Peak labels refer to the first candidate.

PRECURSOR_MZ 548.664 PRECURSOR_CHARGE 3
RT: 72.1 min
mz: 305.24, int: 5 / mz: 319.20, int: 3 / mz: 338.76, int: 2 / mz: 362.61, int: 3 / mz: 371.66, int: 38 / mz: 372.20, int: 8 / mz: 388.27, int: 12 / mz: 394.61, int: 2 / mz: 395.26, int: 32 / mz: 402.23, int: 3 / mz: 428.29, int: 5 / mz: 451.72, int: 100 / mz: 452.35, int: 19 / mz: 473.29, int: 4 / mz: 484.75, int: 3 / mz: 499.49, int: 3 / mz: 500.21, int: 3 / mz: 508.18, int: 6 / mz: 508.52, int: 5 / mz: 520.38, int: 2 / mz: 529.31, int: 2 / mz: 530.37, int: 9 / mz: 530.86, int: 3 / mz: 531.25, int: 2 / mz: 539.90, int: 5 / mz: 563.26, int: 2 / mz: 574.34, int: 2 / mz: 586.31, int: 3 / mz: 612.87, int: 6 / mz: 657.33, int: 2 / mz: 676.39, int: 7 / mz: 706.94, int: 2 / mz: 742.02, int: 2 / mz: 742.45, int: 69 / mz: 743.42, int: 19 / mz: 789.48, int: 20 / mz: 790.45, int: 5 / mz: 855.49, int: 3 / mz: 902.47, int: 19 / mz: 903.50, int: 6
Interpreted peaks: b7^2 = 451.72; y8 = 742.45; y8^2 = 371.66; b6^2 = 395.26; b6 = 789.48; y8 13C = 743.42; b7 = 902.47; b5 = 676.39; b7 13C = 903.50; b11-18^2 = 612.87; b6 13C = 790.45; y9^2 = 428.29; y5 = 473.29; y4 = 402.23; b10^2 = 586.31; y9 = 855.49; y10^2 = 484.75; y6 = 574.34; b13^2 = 706.94; b4 = 563.26
Possible sequences:
1. (tmtpro)-SGGGILIPATAAVGR 99%
Mods: a TMTpro tag on the N-terminus | Measured neutral mass: 1642.970 Da

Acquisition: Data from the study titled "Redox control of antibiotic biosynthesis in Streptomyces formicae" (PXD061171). Sample organism: Streptomyces formicae. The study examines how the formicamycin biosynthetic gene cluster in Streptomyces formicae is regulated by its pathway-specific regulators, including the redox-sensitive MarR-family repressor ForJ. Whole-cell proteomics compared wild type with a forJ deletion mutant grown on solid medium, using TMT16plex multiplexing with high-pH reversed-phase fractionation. Conditions of this sample: material: whole-cell biomass; medium: SFM agar; time: 5 days growth. The peptides come from proteins digested with trypsin. Fragment spectra were generated by CID and measured on Orbitrap Eclipse. The fragment scans are low resolution (about ±0.5 m/z).